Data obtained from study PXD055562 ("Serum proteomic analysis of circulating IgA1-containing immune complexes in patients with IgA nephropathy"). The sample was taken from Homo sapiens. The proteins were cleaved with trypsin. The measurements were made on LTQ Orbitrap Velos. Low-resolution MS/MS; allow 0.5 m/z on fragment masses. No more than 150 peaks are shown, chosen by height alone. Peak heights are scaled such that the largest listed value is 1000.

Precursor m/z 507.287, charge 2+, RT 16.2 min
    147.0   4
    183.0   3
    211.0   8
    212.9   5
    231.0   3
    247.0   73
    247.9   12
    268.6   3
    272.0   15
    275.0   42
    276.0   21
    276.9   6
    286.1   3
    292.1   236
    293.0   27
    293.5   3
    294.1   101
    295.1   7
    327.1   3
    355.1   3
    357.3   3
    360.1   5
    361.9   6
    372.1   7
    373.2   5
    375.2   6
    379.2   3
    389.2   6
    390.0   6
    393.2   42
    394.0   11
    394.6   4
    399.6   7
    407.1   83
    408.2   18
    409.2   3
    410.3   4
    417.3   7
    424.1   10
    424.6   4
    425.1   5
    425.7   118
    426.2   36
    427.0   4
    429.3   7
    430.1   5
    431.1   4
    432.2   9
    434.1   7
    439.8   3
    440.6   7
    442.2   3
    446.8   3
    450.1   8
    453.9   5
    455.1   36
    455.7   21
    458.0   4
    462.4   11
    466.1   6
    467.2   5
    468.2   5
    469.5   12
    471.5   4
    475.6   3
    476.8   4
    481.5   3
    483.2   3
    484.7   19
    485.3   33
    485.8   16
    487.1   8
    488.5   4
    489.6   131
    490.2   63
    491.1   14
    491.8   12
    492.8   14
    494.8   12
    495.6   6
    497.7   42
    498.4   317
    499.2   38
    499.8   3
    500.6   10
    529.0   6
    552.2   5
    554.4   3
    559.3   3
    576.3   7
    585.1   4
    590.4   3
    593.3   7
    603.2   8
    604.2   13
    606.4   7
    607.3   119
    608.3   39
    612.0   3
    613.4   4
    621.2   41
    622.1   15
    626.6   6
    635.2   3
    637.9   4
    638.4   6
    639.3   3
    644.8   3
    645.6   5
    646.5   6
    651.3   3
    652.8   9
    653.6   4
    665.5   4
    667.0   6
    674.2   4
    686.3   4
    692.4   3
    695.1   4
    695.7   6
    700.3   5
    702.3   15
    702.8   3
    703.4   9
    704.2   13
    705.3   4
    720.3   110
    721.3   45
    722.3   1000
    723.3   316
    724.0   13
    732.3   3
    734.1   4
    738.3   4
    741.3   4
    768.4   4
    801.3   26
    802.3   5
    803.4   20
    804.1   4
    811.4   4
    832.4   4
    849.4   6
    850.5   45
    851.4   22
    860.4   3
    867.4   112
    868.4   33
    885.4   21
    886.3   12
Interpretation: YKDTIVFK
Certainty: 99%
Modified residues: none | Chemical formula: C49H76N10O13 | Backbone bonds with an ion: 6 of 7 | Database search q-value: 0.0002 | Source protein: C4b-binding protein alpha chain (C4BPA, P04003) | Protein positions: 259-266 | Organism: Homo sapiens | Observed mass: 1012.559 Da | Peptide ends: one end was not made by the enzyme
Peaks accounted for: 722.3 (y6); 498.4 (p-18^2); 723.3 (y6+i); 292.1 (b2); 607.3 (y5); 425.7 (y7^2); 867.4 (b7); 720.3 (b6); 294.1 (y2); 407.1 (b3); 490.2 (b4-18); 721.3 (b6+i); 393.2 (y3); 275.0 (b2-17); 621.2 (b5); 608.3 (y5+i); 868.4 (b7+i); 408.2 (b3+i); 622.1 (b5+i); 491.1 (b4-18+i); 394.0 (y3+i)